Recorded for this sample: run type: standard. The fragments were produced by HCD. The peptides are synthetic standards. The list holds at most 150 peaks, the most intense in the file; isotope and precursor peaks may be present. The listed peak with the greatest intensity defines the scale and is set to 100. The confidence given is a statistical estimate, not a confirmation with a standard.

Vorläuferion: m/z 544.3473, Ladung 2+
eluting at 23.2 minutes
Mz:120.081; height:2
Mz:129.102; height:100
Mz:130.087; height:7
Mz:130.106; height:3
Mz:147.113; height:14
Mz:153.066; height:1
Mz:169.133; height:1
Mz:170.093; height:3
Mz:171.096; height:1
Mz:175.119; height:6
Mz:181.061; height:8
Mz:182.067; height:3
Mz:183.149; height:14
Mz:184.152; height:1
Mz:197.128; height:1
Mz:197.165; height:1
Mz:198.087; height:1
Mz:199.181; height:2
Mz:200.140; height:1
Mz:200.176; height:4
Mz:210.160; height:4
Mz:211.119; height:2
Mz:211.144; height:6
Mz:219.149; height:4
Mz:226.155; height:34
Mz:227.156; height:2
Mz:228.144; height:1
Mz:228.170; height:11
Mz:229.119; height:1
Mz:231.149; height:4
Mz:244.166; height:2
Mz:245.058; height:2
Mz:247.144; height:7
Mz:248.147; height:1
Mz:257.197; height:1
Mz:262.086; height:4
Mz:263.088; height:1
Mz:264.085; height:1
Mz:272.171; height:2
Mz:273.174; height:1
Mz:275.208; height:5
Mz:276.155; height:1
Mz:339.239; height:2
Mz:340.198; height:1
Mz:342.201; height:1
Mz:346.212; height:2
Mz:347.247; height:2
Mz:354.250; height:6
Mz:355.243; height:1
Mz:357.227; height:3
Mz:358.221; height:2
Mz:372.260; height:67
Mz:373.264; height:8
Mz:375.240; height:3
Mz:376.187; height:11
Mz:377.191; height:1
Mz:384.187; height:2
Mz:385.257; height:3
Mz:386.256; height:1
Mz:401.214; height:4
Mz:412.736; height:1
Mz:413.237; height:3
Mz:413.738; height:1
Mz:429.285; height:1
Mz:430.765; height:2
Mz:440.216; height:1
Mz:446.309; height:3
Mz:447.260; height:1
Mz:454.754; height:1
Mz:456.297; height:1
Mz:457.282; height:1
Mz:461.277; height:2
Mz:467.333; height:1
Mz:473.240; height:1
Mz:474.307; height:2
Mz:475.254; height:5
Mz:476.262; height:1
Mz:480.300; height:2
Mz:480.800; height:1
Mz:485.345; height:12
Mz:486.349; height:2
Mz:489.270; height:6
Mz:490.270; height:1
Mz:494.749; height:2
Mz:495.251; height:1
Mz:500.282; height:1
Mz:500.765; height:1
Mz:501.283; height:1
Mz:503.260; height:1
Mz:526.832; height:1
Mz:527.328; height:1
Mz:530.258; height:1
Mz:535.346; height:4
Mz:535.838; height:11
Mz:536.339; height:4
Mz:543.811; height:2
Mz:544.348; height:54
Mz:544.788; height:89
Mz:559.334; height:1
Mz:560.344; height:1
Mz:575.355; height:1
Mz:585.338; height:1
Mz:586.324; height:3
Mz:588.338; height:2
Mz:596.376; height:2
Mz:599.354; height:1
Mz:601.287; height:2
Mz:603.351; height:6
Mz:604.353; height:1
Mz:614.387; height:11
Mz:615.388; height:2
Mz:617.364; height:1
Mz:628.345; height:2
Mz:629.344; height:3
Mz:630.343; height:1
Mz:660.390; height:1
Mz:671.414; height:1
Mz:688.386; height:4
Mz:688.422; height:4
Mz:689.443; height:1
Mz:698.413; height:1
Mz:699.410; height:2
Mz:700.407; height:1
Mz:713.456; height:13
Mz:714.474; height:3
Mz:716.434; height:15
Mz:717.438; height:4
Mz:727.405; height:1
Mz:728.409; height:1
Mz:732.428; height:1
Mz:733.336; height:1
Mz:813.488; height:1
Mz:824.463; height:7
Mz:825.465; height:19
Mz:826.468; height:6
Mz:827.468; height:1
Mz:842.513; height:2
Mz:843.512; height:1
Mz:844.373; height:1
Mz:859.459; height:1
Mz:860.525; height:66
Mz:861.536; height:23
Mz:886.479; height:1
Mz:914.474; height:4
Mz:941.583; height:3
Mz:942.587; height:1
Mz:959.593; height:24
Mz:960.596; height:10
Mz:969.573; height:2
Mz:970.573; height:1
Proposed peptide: KVFVEIPKK
Certainty: 0.99
Chemical formula: C53H90N12O12
Precursor error: -0.1 ppm
Bond coverage: 8 of 8
Order taken from the database: none
Peak assignments:
m/z 120.081: F immonium
m/z 129.102: y1-H2O
m/z 130.087: y1-NH3
m/z 130.106: y1-H2O isotope
m/z 147.113: y1
m/z 200.176: a2
m/z 210.160: b2-H2O
m/z 211.144: b2-NH3
m/z 219.149: int(VF-CO)
m/z 226.155: int(PK)
m/z 227.156: int(PK) isotope
m/z 228.170: b2
m/z 229.119: int(VE)
m/z 247.144: int(VF)
m/z 248.147: int(VF) isotope
m/z 257.197: y2-H2O
m/z 275.208: y2
m/z 339.239: int(IPK)
m/z 342.201: int(VEI)
m/z 346.212: int(VFV)
m/z 347.247: a3
m/z 354.250: y3-H2O
m/z 372.260: y3
m/z 373.264: y3 isotope
m/z 375.240: b3
m/z 376.187: int(FVE)
m/z 377.191: int(FVE) isotope
m/z 430.765: y7++
m/z 446.309: a4
m/z 456.297: b4-H2O
m/z 457.282: b4-NH3
m/z 467.333: y4-H2O
m/z 474.307: b4
m/z 475.254: int(VFVE)
m/z 480.300: y8++
m/z 480.800: y8++ isotope
m/z 485.345: y4
m/z 486.349: y4 isotope
m/z 489.270: int(FVEI)
m/z 490.270: int(FVEI) isotope
m/z 535.346: prec-H2O++
m/z 535.838: prec-NH3++
m/z 536.339: prec-NH3++ isotope
m/z 544.348: prec++
m/z 575.355: a5
m/z 585.338: b5-H2O
m/z 586.324: b5-NH3
m/z 596.376: y5-H2O
m/z 603.351: b5
m/z 604.353: b5 isotope
m/z 614.387: y5
m/z 615.388: y5 isotope
m/z 699.410: b6-NH3
m/z 700.407: b6-NH3 isotope
m/z 713.456: y6
m/z 716.434: b6
m/z 717.438: b6 isotope
m/z 813.488: b7
m/z 842.513: y7-H2O
m/z 843.512: y7-H2O isotope
m/z 860.525: y7
m/z 941.583: b8
m/z 942.587: b8 isotope
m/z 959.593: y8
m/z 960.596: y8 isotope
Looks chimeric with: ARFLAEPER, charge 2, m/z 544.80; its peaks: y1 175.119, b2 228.144, y3 401.214, y4 530.258, b5 559.334, b8 914.474